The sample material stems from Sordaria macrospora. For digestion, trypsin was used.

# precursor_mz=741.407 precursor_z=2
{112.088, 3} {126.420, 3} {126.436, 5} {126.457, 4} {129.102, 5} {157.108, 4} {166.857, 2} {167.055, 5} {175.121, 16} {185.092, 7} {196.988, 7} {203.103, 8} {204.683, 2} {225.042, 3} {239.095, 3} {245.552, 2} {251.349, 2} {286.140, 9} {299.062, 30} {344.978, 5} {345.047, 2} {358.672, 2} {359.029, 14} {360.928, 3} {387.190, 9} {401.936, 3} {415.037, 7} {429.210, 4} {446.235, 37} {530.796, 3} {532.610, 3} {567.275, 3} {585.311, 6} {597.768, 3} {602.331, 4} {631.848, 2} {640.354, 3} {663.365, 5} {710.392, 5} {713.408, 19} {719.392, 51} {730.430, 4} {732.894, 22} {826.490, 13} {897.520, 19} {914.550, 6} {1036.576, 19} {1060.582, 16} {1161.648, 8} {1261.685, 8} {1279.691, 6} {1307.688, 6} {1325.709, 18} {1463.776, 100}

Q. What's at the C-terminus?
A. It is arginine (R).

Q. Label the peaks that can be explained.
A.
y1 +R	175.12
y4 +PSS	446.24
y5 +R	602.33
y6 +K	730.43
y8 +AL	914.55
y11 +TTY	1279.69
y11^2	640.35
b2 +TT	203.10
b9	1036.58
b12 +PSS	1307.69
y1-H2O	157.11
y4-NH3	429.21
y5-NH3	585.31
y6-NH3	713.41
y7-NH3	826.49
y8-NH3	897.52
y9-NH3	1060.58
y9-NH3^2	530.80
y10-NH3	1161.65
y11-H2O	1261.69
y11-NH3^2	631.85
b2-H2O	185.09
b3-H2O	286.14
b4-H2O	387.19
precursor-NH3^2	732.89
immonium R-NH3	112.09

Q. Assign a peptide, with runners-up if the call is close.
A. TTTTYALKRPSSR
Probability correct: 99%

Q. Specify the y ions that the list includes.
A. y1, y4, y5, y6, y8 and y11.

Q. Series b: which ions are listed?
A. b2, b9 and b12.

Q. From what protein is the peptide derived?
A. Curved DNA-binding protein (SMACR_01860, A0A8S8ZYR5), residues 272 to 284.

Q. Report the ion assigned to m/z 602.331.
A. That's y5 at m/z 602.331, in other words the last 5 residues (RPSSR), charge 1+.